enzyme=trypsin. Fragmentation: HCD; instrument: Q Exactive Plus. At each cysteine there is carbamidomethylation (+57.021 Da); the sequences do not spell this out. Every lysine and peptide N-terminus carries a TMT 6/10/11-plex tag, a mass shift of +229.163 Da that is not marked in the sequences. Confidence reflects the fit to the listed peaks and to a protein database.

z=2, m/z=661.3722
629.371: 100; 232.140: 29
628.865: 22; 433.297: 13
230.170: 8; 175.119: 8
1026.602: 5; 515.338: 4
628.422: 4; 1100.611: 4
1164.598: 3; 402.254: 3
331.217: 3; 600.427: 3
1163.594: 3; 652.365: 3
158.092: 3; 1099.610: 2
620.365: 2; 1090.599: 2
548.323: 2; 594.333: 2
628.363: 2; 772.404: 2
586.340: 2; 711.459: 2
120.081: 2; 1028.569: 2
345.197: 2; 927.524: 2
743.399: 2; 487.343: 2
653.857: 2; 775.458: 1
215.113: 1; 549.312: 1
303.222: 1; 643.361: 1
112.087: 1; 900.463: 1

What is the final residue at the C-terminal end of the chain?
The residue is arginine (R).

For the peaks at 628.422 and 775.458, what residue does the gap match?
With a residue mass of 147.035, methionine (M) with oxidation matches the gap of 147.036.

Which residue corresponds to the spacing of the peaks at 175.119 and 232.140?
The separation is 57.021, consistent with glycine (G) at residue mass 57.021.

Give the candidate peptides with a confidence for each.
TAIIM(+15.99)LSDGR (confidence 99%)

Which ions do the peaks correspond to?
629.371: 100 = prec-CH4SO²⁺; 232.140: 29 = y2
628.865: 22 = unassigned; 433.297: 13 = unassigned
230.170: 8 = cleaved tag; 175.119: 8 = y1
1026.602: 5 = b8-CH4SO; 515.338: 4 = b3
628.422: 4 = b4; 1100.611: 4 = unassigned
1164.598: 3 = unassigned; 402.254: 3 = b2
331.217: 3 = b1; 600.427: 3 = a4
1163.594: 3 = unassigned; 652.365: 3 = prec-H2O²⁺
158.092: 3 = y1-NH3; 1099.610: 2 = unassigned
620.365: 2 = unassigned; 1090.599: 2 = b8
548.323: 2 = unassigned; 594.333: 2 = unassigned
628.363: 2 = unassigned; 772.404: 2 = unassigned
586.340: 2 = unassigned; 711.459: 2 = b5-CH4SO
120.081: 2 = unassigned; 1028.569: 2 = unassigned
345.197: 2 = unassigned; 927.524: 2 = y9-CH4SO
743.399: 2 = y7-CH4SO; 487.343: 2 = a3
653.857: 2 = unassigned; 775.458: 1 = b5
215.113: 1 = y2-NH3; 549.312: 1 = unassigned
303.222: 1 = a1; 643.361: 1 = unassigned
112.087: 1 = imm R-NH3; 900.463: 1 = unassigned